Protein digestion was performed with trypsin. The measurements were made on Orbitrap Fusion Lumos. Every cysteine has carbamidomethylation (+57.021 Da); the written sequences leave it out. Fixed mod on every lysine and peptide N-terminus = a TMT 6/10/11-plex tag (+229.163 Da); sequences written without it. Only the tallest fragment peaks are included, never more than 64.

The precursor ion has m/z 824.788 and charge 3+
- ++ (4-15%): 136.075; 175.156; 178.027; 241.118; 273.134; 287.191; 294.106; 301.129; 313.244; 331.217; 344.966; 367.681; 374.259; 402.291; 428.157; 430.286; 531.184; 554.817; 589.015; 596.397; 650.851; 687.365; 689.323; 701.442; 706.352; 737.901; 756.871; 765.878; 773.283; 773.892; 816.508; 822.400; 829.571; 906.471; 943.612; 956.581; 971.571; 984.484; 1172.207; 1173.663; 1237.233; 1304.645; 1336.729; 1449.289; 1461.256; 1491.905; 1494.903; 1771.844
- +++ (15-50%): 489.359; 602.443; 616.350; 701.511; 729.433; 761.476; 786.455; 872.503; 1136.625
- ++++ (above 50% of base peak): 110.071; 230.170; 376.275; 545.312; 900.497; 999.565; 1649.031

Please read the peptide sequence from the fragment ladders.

The neutral mass calculated from the precursor m/z 824.788 and charge 3+ is 2471.342 Da.

y ions in order from the C-terminus, measured from water plus a proton (19.018):
y1 376.275: +357.257 = K(+229.16)
y2 489.359: +113.084 = L/I
y3 602.443: +113.084 = L/I
y4 701.511: +99.068 = V
y5 829.571: +128.060 = Q
y6 943.612: +114.041 = N
y8 1173.663: +230.051 = perhaps D + D
y9 1336.729: +163.066 = Y
The whole peptide (MH+) lies 1135.62 above the last y ion, matching a gap, left open

b-ion ladder, read starting at the N-terminus, from a single proton (1.007):
b1 331.217: +330.210 = T with the terminal +229.16
b2 430.286: +99.069 = V
b3 545.312: +115.026 = D
b4 616.350: +71.038 = A
b5 729.433: +113.083 = L/I
b6 786.455: +57.022 = G
b7 900.497: +114.042 = N
b8 999.565: +99.068 = V
b9 1136.625: +137.060 = H
b ion 1771.844: +635.219 = a gap, left open

Together the steps give TVDALGNVHY<gap 230.051>NQVLLK, with each open stretch written as its mass. L = Leu or Ile.

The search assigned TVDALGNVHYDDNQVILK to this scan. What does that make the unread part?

DD weighs 230.054, for the gap of 230.051.
Whole peptide: calculated 2471.343 Da, measured 2471.342.

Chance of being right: 99%
Identified fragments: 110.071 is Imm-H, 136.075 is Imm-Y, 230.170 is intact tag, 273.134 is int. HY-CO, 301.129 is int. HY, 331.217 is b1+, 376.275 is y1+, 402.291 is a2+, 430.286 is b2+, 489.359 is y2+, 531.184 is int. HYDD, 545.312 is b3+, 602.443 is y3+, 616.350 is b4+, 701.442 is a5+, 701.511 is y4+, 729.433 is b5+, 786.455 is b6+, 822.400 is b13++, 829.571 is y5+, 872.503 is a7+, 900.497 is b7+, 943.612 is y6+, 971.571 is a8+, 999.565 is b8+, 1136.625 is b9+, 1173.663 is y8+, 1336.729 is y9+, 1771.844 is b14+